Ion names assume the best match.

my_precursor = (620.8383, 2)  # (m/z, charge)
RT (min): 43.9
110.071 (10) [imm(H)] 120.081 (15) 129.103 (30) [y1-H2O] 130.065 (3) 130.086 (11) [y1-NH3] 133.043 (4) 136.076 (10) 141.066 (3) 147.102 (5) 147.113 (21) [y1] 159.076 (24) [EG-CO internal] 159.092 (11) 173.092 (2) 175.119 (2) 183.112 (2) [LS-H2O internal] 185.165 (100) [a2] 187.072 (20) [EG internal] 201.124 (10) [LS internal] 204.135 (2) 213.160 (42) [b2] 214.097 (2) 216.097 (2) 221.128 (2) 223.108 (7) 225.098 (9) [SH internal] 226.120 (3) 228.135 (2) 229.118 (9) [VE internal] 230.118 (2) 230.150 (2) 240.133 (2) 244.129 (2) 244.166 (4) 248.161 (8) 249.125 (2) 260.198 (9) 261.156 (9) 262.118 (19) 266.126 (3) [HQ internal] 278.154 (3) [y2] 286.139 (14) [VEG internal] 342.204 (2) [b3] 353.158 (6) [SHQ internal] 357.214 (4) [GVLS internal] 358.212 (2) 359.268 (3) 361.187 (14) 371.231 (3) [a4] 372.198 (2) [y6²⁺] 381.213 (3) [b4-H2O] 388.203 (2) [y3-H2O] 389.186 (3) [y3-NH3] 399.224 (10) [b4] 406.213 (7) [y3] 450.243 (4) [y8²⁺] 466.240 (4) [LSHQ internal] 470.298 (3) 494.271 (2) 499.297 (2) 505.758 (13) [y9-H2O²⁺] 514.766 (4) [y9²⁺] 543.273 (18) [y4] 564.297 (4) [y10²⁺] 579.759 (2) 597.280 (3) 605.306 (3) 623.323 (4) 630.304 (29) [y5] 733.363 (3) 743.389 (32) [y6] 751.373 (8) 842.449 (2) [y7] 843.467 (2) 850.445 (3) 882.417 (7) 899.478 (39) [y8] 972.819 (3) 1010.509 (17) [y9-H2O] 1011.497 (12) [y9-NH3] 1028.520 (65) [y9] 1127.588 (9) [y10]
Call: IVEGVLSHQMK
Assignment confidence: 0.99
Other contenders: none found
Matched intensity: 75%; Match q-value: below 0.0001; Measured neutral mass: 1239.662 Da; Stretches of unproven order: none

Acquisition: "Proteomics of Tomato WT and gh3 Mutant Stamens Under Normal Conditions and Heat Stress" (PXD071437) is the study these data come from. Material from Solanum lycopersicum was analysed. The sample: strain: Micro-Tom; material: stamens from 10 mm floral buds. Digested with trypsin. Instrument | Q Exactive.